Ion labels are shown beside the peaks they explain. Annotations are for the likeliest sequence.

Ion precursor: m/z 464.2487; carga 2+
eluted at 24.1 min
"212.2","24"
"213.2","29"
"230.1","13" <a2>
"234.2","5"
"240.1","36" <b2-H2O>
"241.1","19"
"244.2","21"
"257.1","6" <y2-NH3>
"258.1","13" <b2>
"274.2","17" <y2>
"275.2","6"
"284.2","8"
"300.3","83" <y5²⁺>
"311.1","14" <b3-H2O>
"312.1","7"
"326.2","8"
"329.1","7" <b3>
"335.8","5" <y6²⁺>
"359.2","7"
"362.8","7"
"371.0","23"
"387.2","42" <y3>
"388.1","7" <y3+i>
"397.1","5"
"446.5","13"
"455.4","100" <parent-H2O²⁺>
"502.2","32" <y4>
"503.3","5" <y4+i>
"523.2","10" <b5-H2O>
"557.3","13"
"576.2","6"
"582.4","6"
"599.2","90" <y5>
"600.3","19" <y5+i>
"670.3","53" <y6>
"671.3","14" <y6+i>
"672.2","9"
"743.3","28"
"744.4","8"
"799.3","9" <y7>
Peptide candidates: {"QEAPDIVR": "99%"}
Mods: none
Formula: C39H66N12O14
Theoretical neutral mass: 926.4821 Da
Mass error: +0.8 ppm
Intensity explained: 69%
Bond coverage: 6 of 7
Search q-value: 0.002

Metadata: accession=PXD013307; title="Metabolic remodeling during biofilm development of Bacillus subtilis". The sample originates from Bacillus subtilis subsp. subtilis NCIB 3610 = ATCC 6051 = DSM 10. Conditions of this sample: strain: NCIB 3610; material: pellicle biofilm cells; time: 32 h. Digested with trypsin. Spectra were acquired by HCD fragmentation. Fragments were measured at unit resolution, so match them within 0.5 m/z.